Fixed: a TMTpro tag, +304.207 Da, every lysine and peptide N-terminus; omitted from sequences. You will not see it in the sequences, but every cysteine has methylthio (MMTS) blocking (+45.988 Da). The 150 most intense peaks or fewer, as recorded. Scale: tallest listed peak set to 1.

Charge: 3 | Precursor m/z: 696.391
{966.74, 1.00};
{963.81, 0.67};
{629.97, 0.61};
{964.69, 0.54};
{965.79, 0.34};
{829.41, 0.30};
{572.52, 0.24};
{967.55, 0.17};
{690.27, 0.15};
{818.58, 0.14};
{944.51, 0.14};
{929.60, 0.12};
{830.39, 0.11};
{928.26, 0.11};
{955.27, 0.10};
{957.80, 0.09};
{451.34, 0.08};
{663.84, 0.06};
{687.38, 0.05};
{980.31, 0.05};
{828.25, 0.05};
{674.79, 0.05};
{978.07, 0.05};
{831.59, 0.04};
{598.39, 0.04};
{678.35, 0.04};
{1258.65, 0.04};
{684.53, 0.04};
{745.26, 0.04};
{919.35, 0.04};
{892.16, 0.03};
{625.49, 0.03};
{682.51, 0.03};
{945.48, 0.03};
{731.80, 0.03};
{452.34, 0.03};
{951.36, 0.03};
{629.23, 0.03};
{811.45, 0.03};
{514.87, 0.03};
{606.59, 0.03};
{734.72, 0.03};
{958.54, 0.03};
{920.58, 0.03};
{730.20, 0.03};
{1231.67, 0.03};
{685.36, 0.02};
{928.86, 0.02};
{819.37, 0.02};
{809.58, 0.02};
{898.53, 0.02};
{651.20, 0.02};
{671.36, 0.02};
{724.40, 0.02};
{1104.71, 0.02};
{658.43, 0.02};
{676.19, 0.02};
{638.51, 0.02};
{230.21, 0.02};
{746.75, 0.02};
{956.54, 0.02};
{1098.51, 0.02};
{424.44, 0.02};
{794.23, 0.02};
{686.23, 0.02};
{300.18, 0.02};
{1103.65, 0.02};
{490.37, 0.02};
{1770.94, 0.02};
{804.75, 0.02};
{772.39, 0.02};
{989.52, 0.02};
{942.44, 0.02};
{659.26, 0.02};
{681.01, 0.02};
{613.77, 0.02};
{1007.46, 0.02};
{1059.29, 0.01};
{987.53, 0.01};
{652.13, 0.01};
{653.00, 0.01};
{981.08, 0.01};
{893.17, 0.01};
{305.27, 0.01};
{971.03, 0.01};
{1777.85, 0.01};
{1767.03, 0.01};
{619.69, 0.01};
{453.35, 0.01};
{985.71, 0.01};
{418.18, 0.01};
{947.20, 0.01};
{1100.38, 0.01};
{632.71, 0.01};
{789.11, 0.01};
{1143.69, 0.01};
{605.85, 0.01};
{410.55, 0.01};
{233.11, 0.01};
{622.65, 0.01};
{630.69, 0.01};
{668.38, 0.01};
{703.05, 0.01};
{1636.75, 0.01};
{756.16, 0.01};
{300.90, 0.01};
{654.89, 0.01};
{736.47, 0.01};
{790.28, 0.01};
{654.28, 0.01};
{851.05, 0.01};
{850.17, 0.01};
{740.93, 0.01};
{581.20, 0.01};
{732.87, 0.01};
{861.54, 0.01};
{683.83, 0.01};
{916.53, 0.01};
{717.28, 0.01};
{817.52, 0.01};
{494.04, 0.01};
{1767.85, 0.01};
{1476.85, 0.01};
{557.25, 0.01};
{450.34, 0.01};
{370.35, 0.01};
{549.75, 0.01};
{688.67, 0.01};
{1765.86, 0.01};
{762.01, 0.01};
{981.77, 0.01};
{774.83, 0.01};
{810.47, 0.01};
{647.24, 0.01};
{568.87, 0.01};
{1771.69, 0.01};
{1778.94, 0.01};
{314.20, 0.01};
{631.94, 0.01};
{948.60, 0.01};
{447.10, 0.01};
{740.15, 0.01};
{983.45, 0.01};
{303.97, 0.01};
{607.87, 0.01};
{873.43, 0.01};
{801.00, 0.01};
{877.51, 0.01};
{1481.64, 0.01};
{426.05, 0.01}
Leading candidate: FSGKDDGSSFK (secure, 99%)
Share of listed intensity explained: 27%
Protein match: Replication factor C subunit 1 (RFC1, P35251)
Observed mass: 2086.151 Da
Interpreted peaks: b6(2+) 629.97, y5 829.41, b5(2+) 572.52, prec-H2O(3+) 690.27, y10(2+) 818.58, y6 944.51, y5 isotope 830.39, y1 451.34, y2 598.39, b6 1258.65, b9(2+) 745.26, y6 isotope 945.48, y5-H2O 811.45, b4(2+) 514.87, b7(2+) 658.43

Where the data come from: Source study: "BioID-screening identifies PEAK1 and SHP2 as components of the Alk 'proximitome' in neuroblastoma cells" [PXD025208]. The biological source of the sample is Homo sapiens. The study used BioID proximity labelling to identify proteins near the receptor tyrosine kinase ALK in neuroblastoma cells. Cells expressing inducible ALK-BirA* fusions were stimulated with ALKAL ligands with or without the ALK inhibitor lorlatinib. Biotinylated proteins were pulled down and quantified by TMT multiplexing. Sample conditions: strain: neuroblastoma cell line expressing inducible ALK-BirA*; material: cells; extract: streptavidin pull-down of biotinylated proteins. Proteins were cut into peptides with trypsin. Acquisition: CID on Orbitrap Fusion Lumos. MS2 resolution: low (0.5 m/z tolerance).